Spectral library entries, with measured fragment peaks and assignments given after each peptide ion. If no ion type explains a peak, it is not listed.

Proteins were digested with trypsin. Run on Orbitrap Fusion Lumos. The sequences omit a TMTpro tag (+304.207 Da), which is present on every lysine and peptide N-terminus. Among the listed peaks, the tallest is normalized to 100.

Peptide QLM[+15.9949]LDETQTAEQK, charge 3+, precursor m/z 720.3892
• 301.15,15 <int(QTA)>
• 305.21,28 <cleaved tag>
• 433.27,47 <b1>
• 451.32,100 <y1>
• 546.36,54 <b2>
• 562.35,27 <y2-NH3>
• 579.38,54 <y2>
• 629.39,17 <b3-CH4SO>
• 693.39,71 <b3>
• 708.42,65 <y3>
• 806.48,32 <b4>
• 857.51,17 <b5-CH4SO>
• 880.51,29 <y5>
• 921.50,34 <b5>
• 986.55,16 <b6-CH4SO>
• 1050.55,32 <b6>
• 1151.60,17 <b7>
Probability correct: 99%

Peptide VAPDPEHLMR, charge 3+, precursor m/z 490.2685
• 110.07,19 <immonium H>
• 175.12,12 <y1>
• 199.11,9 <int(PE-CO)>
• 213.09,13 <int(PD)>
• 227.10,5 <int(PE)>
• 251.15,7 <int(HL)>
• 267.11,4 <int(EH)>
• 278.65,31 <y4^2+>
• 305.21,12 <cleaved tag>
• 306.16,12 <y2>
• 334.17,6 <y5-H2O^2+>
• 364.16,7 <int(PEH)>
• 376.29,13 <a1>
• 391.70,33 <y6^2+>
• 404.28,63 <b1>
• 419.24,29 <y3>
• 447.32,6 <a2>
• 475.32,100 <b2>
• 533.26,2 <y9^2+>
• 539.27,6 <y4-NH3>
• 556.30,64 <y4>
• 667.33,6 <y5-H2O>
• 685.34,36 <y5>
• 687.40,63 <b4>
• 764.38,3 <y6-H2O>
• 765.37,5 <y6-NH3>
• 782.40,76 <y6>
• 897.42,8 <y7>
• 913.50,4 <b6>
• 994.47,9 <y8>
• 1065.51,4 <y9>
Probability correct: 99%

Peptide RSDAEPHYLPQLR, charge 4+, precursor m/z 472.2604
• 110.07,30 <immonium H>
• 136.08,46 <immonium Y>
• 158.09,3 <y1-NH3>
• 175.12,13 <y1>
• 207.12,9 <int(PH-CO)>
• 226.12,13 <int(PQ)>
• 235.12,10 <int(PH)>
• 257.16,10 <y4^2+>
• 271.18,3 <y2-NH3>
• 288.20,5 <y2>
• 332.19,25 <b3^2+>
• 339.20,6 <int(LPQ)>
• 366.53,21 <b7^3+>
• 367.71,13 <b4^2+>
• 432.23,79 <b5^2+>
• 463.76,8 <y7^2+>
• 480.76,85 <b6^2+>
• 496.29,16 <y4-NH3>
• 513.31,100 <y4>
• 549.29,61 <b7^2+>
• 609.37,3 <y5-NH3>
• 626.40,33 <y5>
• 646.35,2 <b3-NH3>
• 663.37,3 <b3>
• 717.39,2 <b4-NH3>
• 789.46,35 <y6>
• 835.46,2 <a5>
• 846.43,2 <b5-NH3>
• 863.45,8 <b5>
• 926.52,4 <y7>
• 960.51,3 <b6>
Probability correct: 99%

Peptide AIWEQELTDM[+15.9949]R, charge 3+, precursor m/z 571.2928
• 159.09,32 <immonium W>
• 175.12,6 <y1>
• 215.14,2 <int(LT)>
• 230.11,2 <int(EQ-CO)>
• 240.10,10 <int(EQ-H2O)>
• 258.11,7 <int(EQ)>
• 258.16,34 <y2-CH4SO>
• 305.21,4 <cleaved tag>
• 316.13,4 <int(WE)>
• 322.15,20 <y2>
• 348.26,5 <a1>
• 373.18,6 <y3-CH4SO>
• 376.25,63 <b1>
• 437.18,6 <y3>
• 461.34,12 <a2>
• 474.23,17 <y4-CH4SO>
• 489.33,100 <b2>
• 538.23,18 <y4>
• 587.31,22 <y5-CH4SO>
• 647.42,8 <a3>
• 651.31,14 <y5>
• 675.41,42 <b3>
• 716.35,19 <y6-CH4SO>
• 776.46,4 <a4>
• 780.35,9 <y6>
• 804.46,20 <b4>
• 844.41,12 <y7-CH4SO>
• 891.39,3 <y7-NH3>
• 908.41,4 <y7>
• 932.51,5 <b5>
• 973.46,3 <y8-CH4SO>
• 1061.56,2 <b6>
Probability correct: 99%